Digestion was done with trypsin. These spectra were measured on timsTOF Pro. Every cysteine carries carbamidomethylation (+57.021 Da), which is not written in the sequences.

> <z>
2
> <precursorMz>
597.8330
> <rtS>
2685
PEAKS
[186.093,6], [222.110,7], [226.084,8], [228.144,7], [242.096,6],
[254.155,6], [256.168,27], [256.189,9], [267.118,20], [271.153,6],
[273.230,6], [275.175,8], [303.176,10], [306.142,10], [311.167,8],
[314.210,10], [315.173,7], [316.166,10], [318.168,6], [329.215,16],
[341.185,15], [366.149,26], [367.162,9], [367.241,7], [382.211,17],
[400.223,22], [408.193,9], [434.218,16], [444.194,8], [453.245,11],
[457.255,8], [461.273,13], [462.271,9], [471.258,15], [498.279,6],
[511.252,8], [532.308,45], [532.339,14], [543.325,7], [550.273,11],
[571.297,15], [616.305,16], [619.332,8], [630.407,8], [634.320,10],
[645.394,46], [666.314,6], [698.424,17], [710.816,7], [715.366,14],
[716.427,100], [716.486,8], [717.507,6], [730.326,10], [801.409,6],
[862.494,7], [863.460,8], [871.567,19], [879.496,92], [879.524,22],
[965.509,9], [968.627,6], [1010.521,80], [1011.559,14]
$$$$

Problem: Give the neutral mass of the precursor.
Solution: 1193.651 Da, obtained as 2 × (m/z − 1.00728).

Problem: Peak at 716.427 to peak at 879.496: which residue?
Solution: The separation is 163.069, consistent with tyrosine (Y) at residue mass 163.063.

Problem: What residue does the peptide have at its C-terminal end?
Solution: K, that is, lysine.

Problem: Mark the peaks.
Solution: 461.27 [y4] | 532.31 [y5] | 645.39 [y6] | 716.43 [y7] | 879.50 [y8] | 1010.52 [y9] | 316.17 [b3] | 550.27 [b5] | 329.22 [y3-H2O] | 698.42 [y7-H2O] | 366.15 [internal-MYA] | 408.19 [internal-IMY]

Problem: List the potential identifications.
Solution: AIMYALANTVK, probability 0.99

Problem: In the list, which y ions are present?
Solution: y4, y5, y6, y7, y8 and y9.

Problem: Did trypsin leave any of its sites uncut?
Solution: No missed sites.